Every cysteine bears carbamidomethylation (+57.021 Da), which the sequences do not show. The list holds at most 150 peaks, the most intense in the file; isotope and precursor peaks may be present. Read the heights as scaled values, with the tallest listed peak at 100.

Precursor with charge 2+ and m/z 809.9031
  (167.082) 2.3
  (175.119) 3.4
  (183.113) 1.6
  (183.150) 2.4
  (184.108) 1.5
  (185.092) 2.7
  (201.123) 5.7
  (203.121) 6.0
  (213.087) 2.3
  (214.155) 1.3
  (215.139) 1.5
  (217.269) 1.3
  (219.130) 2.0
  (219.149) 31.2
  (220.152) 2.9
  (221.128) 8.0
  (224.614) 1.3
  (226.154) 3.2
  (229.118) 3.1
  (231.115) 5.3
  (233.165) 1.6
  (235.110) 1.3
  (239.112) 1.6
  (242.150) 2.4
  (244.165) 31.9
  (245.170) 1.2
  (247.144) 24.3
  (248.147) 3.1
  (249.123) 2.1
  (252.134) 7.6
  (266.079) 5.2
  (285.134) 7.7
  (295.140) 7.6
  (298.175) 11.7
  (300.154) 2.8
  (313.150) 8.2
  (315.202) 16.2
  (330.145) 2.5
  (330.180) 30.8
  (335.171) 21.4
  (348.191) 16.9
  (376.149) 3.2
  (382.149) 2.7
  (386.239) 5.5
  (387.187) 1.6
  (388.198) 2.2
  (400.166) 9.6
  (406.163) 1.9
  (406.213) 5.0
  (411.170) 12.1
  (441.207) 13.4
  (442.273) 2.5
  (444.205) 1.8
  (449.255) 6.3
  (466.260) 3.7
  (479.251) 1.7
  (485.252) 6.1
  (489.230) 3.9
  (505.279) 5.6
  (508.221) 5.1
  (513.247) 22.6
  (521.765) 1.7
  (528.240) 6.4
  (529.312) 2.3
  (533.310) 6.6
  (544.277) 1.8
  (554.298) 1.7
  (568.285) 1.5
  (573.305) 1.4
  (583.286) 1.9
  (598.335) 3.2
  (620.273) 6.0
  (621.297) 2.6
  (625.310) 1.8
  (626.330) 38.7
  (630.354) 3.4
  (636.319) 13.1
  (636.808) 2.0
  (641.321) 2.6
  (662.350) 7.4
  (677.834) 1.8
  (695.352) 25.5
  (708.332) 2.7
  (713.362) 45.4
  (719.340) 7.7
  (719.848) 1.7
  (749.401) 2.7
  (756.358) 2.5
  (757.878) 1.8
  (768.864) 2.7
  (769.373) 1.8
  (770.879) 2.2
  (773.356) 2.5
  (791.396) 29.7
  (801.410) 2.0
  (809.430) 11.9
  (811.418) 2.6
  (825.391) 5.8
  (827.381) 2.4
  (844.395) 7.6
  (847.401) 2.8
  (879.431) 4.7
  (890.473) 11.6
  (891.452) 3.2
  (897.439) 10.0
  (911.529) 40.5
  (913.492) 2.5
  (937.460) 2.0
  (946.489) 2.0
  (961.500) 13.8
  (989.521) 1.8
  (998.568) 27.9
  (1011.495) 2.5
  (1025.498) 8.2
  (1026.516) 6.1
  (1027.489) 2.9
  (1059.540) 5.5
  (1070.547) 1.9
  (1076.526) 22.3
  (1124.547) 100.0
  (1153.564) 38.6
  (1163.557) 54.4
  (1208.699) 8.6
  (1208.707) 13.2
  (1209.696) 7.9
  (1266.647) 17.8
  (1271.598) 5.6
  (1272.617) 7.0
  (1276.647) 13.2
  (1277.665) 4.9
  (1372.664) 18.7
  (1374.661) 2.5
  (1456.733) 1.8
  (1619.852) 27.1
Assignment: FVTFPDYLMVQMK, 99%
Calculated monoisotopic mass: 1617.7935 Da | Mass error: -1.1 ppm | Backbone bonds with an ion: 8 of 12 | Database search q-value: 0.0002
Assignments:
- a2, 219.149
- a2 M+1, 220.152
- b2, 247.144
- b2 M+1, 248.147
- b3-18, 330.180
- b3, 348.191
- internal PDY, 376.149
- y3-18, 388.198
- y3, 406.213
- internal PDYL, 489.230
- y4, 505.279
- internal PDYLM, 620.273
- y5, 636.319
- y11-18^2+, 677.834
- internal PDYLMV, 719.340
- y6, 749.401
- y8, 1027.489
- y9, 1124.547
- y10, 1271.598
- y11, 1372.664

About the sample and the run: The origin of the sample is Nematostella vectensis. Digestion protease: trypsin. The measurements were made on Q Exactive. Where isotope peaks gave a fragment's charge, it was converted to its singly charged m/z.